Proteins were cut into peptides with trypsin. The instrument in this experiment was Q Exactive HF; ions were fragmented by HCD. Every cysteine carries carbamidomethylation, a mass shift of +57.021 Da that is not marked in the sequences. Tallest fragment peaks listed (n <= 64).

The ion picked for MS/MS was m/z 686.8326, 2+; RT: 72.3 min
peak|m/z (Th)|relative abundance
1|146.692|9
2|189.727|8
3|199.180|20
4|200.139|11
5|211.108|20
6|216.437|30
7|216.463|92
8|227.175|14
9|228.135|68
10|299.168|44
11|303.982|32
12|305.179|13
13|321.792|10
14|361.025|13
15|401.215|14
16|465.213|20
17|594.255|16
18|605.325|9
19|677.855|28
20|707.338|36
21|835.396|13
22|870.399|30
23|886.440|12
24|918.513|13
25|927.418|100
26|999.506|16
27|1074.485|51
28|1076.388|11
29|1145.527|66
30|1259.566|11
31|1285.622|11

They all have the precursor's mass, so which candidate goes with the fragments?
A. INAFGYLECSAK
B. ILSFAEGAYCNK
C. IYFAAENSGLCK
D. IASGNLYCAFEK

Final answer: A, INAFGYLECSAK. Count the b and y ions that match: 11 for A, 2 for B, 1 for C and 1 for D.

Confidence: 0.99
Annotation: 305.179 = y3 | 465.213 = y4 | 594.255 = y5 | 707.338 = y6 | 870.399 = y7 | 927.418 = y8 | 1074.485 = y9 | 1145.527 = y10 | 1259.566 = y11 | 228.135 = b2 | 299.168 = b3 | 211.108 = b2-17 | 200.139 = a2